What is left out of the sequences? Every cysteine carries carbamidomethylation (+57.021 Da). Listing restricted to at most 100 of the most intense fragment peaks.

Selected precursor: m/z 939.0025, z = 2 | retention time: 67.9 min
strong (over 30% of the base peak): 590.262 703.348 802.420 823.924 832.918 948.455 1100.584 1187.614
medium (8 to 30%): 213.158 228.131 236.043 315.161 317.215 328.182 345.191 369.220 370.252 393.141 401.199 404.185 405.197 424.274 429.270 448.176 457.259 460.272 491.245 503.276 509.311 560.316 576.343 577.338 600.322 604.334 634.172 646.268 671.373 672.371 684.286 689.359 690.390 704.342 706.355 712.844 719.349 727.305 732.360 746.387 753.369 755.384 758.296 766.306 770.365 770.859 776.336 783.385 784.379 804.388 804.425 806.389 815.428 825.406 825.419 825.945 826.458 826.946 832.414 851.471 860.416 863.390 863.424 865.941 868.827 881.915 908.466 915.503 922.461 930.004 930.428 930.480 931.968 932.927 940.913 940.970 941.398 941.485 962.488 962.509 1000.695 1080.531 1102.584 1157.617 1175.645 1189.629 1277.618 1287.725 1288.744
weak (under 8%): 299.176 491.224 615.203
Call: LVVGGTYSGQIVLWDNR
Estimated confidence: confident, 99%
Other possibilities: nothing close
PTMs: none; Error: +3.3 ppm; Share of listed intensity explained: 37%; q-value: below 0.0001; Observed mass: 1875.990 Da; Peptide ends: one end was not made by the enzyme; Residues the ladder does not order: L1-V2, G4-Y7, G9-Q10, D15-R17
Assignments: b2 at 213.158, y3 at 404.185, b6-H2O at 509.311, y4 at 590.262, b7-H2O at 672.371, b7 at 690.390, y5 at 703.348, y14(2+) at 783.385, y6 at 802.420, y15-H2O(2+) at 823.924, y15(2+) at 832.918, y7 at 915.503, precursor-H2O(2+) at 930.004, precursor-NH3(2+) at 930.480, b10 at 962.488, y9 at 1100.584, b12-NH3 at 1157.617, y10 at 1187.614, b13 at 1287.725

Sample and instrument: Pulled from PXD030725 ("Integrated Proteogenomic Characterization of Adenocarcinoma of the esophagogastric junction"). The sample was sourced from Homo sapiens. Recorded for this sample: material: esophagogastric junction tissue. Proteins were digested with trypsin. The mass spectrometer was autoflex.